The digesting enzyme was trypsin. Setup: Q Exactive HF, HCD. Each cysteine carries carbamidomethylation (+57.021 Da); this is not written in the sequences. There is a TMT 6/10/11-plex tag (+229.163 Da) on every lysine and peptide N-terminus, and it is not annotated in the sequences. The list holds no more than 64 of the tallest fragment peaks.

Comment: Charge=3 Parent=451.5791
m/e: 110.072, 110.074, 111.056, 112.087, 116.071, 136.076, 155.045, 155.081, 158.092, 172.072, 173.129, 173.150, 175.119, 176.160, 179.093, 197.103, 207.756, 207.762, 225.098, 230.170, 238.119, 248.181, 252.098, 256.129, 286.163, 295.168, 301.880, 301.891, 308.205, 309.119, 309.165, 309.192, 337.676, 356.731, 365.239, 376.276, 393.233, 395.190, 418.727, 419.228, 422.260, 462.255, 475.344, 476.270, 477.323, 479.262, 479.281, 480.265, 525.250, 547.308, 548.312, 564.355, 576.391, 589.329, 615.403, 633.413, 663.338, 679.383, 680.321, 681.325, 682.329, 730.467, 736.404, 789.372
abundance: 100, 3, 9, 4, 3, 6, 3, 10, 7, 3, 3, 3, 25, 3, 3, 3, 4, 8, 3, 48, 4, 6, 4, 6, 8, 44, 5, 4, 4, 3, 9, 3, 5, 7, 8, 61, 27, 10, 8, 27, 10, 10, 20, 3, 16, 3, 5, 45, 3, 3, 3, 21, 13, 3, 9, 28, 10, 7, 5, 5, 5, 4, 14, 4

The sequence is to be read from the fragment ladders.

The precursor appears at m/z 451.5791 with charge 3+; its neutral mass is 1351.715 Da.

y series, read from the C-terminus, starting from water plus a proton (19.018):
y1 376.276: +357.258 = K(+229.16)
y2 477.323: +101.047 = T
y3 564.355: +87.032 = S
y4 679.383: +115.028 = D
y5 736.404: +57.021 = G
From the final y ion to the whole peptide (MH+): 616.32 = a gap of unknown composition

b series, N-terminal end first, starting from the mass of a proton (1.007):
b1 393.233: +392.226 = Y with the terminal +229.16
b2 480.265: +87.032 = S
b(n) 789.372: +309.107 = a gap of unknown composition
From the last b ion to the whole peptide (MH+ - H2O): 545.34 = a gap of unknown composition

Between the cleavages of b 480.265 and y 736.404, by the precursor mass: 137.06 = H

The spectrum matches YSHGDSTK, whose calculated mass is 1351.714 Da.

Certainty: 99%
Fragment ions:
imm. H: 110.072
imm. Y: 136.076
internal SH-CO: 197.103
internal SH: 225.098
whole tag: 230.170
b(3)^2: 309.165
b(4)^2: 337.676
a(1): 365.239
y(1): 376.276
b(1): 393.233
b(5)^2: 395.190
b(2)-H2O: 462.255
y(2): 477.323
b(2): 480.265
y(3): 564.355
a(3): 589.329
y(4): 679.383
y(5): 736.404
b(5): 789.372